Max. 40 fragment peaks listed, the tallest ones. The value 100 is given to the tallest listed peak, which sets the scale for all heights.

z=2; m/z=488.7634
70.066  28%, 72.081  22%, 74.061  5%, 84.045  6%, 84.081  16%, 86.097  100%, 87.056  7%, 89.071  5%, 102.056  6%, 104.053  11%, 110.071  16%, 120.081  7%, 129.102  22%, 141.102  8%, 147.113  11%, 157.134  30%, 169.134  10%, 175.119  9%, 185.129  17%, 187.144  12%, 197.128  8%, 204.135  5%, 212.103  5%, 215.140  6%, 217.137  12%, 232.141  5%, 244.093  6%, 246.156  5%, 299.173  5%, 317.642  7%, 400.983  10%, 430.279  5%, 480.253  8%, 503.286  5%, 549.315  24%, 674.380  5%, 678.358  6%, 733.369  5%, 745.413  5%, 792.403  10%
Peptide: LANEGFVAR (prob. 99%)
Modifications: none
Elemental formula: C43H69N13O13
Calculated mass: 975.5138 Da
Precursor mass error: -1.6 ppm
Backbone bonds with an ion: 5 of 8
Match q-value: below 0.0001
Source protein: Valine--tRNA ligase (valS, Q8XCB3)
Taxon: Escherichia coli
Stretches of unproven order: L1-A2, G5-V7
Matched peaks:
86.097  immonium L/I
157.134  a2
549.315  y5
72.081  immonium V
185.129  b2
792.403  y7
175.119  y1
480.253  prec-NH3++
87.056  immonium N
120.081  immonium F
102.056  immonium E
84.045  immonium E-H2O
678.358  y6
244.093  internal NE
246.156  y2
299.173  b3

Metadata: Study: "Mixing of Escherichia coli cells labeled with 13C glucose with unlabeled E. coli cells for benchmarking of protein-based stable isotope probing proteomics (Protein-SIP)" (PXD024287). The sample analysed here came from Escherichia coli. The proteins underwent trypsin digestion. Recorded with HCD fragmentation (instrument: Q Exactive Plus).